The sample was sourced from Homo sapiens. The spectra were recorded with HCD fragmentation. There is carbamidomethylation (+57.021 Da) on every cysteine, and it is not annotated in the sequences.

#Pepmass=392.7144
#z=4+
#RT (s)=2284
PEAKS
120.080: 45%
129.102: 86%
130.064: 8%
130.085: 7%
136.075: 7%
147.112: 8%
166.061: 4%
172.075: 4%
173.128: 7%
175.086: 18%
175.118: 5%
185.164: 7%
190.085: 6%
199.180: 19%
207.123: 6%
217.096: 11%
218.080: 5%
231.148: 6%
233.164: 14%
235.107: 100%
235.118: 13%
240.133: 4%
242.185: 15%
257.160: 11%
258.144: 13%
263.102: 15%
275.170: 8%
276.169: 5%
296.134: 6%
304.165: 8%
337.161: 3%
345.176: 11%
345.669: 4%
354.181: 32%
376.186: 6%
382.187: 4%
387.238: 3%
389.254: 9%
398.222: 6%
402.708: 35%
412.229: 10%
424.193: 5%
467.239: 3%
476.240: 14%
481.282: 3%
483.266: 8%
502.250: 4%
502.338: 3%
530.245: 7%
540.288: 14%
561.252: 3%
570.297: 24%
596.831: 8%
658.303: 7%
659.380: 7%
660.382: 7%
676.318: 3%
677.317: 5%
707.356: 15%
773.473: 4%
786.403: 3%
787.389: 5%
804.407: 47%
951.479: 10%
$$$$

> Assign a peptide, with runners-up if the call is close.
DFILKFPHSAHQK
Reliability: 0.99

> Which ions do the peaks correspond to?
- 120.080: F immonium
- 129.102: y1-H2O
- 130.085: y1-NH3
- 147.112: y1
- 207.123: int. PH-CO
- 235.107: a2
- 235.118: int. PH
- 242.185: int. LK
- 257.160: y2-H2O
- 258.144: y2-NH3
- 263.102: b2
- 275.170: y2
- 276.169: int. KF
- 296.134: int. HSA
- 337.161: int. AHQ
- 345.176: y6-H2O++
- 345.669: y6-NH3++
- 354.181: y6++
- 376.186: b3
- 382.187: int. FPH
- 389.254: int. LKF
- 398.222: y10+++
- 402.708: y7++
- 412.229: y3
- 424.193: int. SAHQ
- 467.239: y8-H2O++
- 476.240: y8++
- 483.266: y4
- 502.338: int. FILK
- 530.245: int. PHSAH
- 540.288: y9++
- 570.297: y5
- 596.831: y10++
- 658.303: int. PHSAHQ
- 707.356: y6
- 786.403: y7-H2O
- 787.389: y7-NH3
- 804.407: y7
- 951.479: y8

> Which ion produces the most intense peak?
The peak at m/z 235.107 belongs to a2, i.e. the first 2 residues (DF), charge 1+, minus CO.

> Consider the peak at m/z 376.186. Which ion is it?
Assignment for m/z 376.186: b3, i.e. the first 3 residues (DFI), charge 1+.

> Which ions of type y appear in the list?
y1, y2, y3, y4, y5, y6, y7, y8, y9 and y10.

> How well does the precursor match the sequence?
Computed m/z 392.7150, giving -1.4 ppm error.